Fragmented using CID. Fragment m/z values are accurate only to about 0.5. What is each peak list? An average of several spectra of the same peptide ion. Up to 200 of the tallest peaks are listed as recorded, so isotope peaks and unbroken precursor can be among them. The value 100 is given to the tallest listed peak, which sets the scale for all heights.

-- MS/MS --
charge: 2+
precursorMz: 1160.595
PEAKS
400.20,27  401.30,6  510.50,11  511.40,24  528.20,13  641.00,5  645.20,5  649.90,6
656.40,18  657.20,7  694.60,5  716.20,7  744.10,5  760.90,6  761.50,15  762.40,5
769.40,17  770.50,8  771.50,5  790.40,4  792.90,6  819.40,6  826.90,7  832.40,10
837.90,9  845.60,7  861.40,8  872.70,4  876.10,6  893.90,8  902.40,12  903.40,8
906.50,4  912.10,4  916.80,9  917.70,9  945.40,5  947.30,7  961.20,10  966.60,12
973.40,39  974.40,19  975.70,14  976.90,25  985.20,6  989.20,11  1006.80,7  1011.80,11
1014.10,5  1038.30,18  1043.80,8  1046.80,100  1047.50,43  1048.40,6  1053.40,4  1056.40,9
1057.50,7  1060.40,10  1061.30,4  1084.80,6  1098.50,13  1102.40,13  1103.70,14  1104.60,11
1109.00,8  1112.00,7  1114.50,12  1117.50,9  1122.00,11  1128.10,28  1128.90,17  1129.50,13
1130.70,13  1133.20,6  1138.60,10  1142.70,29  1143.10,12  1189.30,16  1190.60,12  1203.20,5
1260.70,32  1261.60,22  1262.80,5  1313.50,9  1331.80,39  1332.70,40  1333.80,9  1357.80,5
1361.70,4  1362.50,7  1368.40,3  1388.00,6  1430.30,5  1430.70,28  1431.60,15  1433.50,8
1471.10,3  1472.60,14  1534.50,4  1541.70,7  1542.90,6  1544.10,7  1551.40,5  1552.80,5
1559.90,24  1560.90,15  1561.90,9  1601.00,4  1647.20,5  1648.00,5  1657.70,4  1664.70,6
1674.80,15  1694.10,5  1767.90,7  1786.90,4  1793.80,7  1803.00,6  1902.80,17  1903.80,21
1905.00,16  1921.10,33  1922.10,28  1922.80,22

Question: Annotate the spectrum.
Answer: 400.20 (y4); 528.20 (y5); 656.40 (y6); 769.40 (y7); 916.80 (y8); 973.40 (y9); 1102.40 (y10); 1260.70 (y12); 1331.80 (y13); 1430.70 (y14); 1559.90 (y15); 1674.80 (y16); 837.90 (y16++); 1803.00 (y17); 975.70 (y18++); 1046.80 (y20++); 761.50 (b7); 989.20 (b9); 1060.40 (b10); 1664.70 (b16); 1921.10 (b18); 1541.70 (y15-H2O); 1114.50 (b11-NH3); 1902.80 (b18-H2O); 1903.80 (b18-NH3); 1190.60 (a12); 401.30 (y4 13C); 762.40 (b7 13C); 770.50 (y7 13C); 974.40 (y9 13C); 1061.30 (b10 13C); 1261.60 (y12 13C); 1332.70 (y13 13C); 1431.60 (y14 13C); 1560.90 (y15 13C); 1905.00 (b18-NH3 13C); 1922.10 (b18 13C)

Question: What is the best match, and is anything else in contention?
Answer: IDAAFQDEVAASEGFLKQPVGK (0.99)

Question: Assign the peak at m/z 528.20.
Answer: For m/z 528.20, the assignment is y5: the last 5 residues (QPVGK), charge 1+.